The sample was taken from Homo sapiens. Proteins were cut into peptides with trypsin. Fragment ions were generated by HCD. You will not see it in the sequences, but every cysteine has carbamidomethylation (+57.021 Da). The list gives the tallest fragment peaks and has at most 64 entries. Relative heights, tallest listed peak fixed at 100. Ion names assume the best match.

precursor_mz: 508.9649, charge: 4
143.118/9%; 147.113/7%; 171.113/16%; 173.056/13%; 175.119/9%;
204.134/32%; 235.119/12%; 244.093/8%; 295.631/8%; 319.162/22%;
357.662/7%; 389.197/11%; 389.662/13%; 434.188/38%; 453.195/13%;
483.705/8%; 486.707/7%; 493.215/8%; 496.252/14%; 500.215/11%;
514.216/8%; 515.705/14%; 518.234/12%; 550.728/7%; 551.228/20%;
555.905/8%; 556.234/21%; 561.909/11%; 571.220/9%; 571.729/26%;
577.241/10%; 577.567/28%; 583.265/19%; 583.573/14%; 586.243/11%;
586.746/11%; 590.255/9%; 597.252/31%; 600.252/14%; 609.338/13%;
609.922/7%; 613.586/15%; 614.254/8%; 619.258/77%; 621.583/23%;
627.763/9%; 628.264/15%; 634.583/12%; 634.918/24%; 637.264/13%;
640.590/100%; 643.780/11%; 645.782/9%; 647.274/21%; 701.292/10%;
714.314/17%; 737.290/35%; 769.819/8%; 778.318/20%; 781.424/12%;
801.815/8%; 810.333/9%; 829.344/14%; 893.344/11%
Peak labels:
y(1) +R: 175.119
y(3) +MM[Oxidation]: 453.195
y(4) +H: 590.255
y(4)^2: 295.631
y(5) +G: 647.274
y(6) +M: 778.318
y(6)^2: 389.662
y(7) +D: 893.344
y(8)^2 +H: 515.705
y(10)^2 +KQ: 643.780
y(11)^2 +D: 701.292
y(12)^2 +W[Dioxidation]: 810.333
y(14)^3 +DQ: 621.583
y(15)^3 +G: 640.590
b(2) +IG: 171.113
b(10)^2: 628.264
y(3)-CH4SO: 389.197
y(6)-CH4SO: 714.314
y(6)-CH4SO^2: 357.662
y(7)-CH4SO: 829.344
y(8)-CH4SO^2: 483.705
y(9)-NH3^2: 571.220
y(12)-NH3^2: 801.815
b(5)-H2O: 614.254
b(10)-H2O^2: 619.258
a(2): 143.118
internal GD: 173.056
internal DQ: 244.093
Candidates, best first: {"IGDQW[Dioxidation]DKQHDMGHMM[Oxidation]R": "possible, 45%", "IGDQW[Dioxidation]DKQHDMGHM[Oxidation]MR": "possible, 45%"}
Source protein: Fibronectin (FN1, P02751)
Species: Homo sapiens
Observed mass: 2031.830 Da